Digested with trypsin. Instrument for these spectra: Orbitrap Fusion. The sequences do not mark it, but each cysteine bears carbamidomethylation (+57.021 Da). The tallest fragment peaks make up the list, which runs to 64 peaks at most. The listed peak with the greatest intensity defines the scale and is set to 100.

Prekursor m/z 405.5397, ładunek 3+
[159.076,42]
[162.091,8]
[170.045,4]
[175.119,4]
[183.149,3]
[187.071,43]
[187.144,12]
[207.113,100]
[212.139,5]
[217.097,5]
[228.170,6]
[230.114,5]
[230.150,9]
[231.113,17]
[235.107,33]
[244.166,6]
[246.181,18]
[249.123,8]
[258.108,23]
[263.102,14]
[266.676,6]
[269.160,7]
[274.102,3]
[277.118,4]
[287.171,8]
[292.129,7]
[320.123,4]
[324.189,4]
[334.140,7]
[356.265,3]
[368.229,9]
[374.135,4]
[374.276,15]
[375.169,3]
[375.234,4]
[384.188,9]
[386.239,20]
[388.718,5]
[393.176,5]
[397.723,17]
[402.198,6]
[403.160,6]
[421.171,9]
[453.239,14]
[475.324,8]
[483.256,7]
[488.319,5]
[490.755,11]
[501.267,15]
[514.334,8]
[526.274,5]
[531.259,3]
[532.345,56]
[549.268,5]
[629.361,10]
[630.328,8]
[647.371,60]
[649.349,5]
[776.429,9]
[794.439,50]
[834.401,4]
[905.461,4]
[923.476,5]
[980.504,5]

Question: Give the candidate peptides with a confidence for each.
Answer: YAGEFDGTKVK
Estimated probability: 0.99

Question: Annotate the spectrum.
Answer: 246.181 y2, 374.276 y3, 475.324 y4, 532.345 y5, 266.676 y5^2, 647.371 y6, 324.189 y6^2, 794.439 y7, 397.723 y7^2, 923.476 y8, 980.504 y9, 490.755 y9^2, 526.274 y10^2, 235.107 b2, 292.129 b3, 421.171 b4, 228.170 y2-H2O, 356.265 y3-H2O, 514.334 y5-H2O, 629.361 y6-H2O, 776.429 y7-H2O, 388.718 y7-H2O^2, 453.239 y8-H2O^2, 217.097 b2-H2O, 403.160 b4-H2O, 207.113 a2, 393.176 a4, 159.076 GT internal, 187.071 GE internal, 212.139 TK-H2O internal, 230.150 TK internal, 249.123 EF-CO internal, 258.108 AGE internal, 263.102 FD internal, 269.160 GTK-H2O internal, 274.102 DGT internal, 277.118 EF internal, 287.171 GTK internal, 320.123 FDG internal, 334.140 GEF internal, 386.239 GTKV internal, 402.198 DGTK internal

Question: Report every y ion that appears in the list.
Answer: y2, y3, y4, y5, y6, y7, y8, y9 and y10.

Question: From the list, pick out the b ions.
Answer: b2, b3 and b4.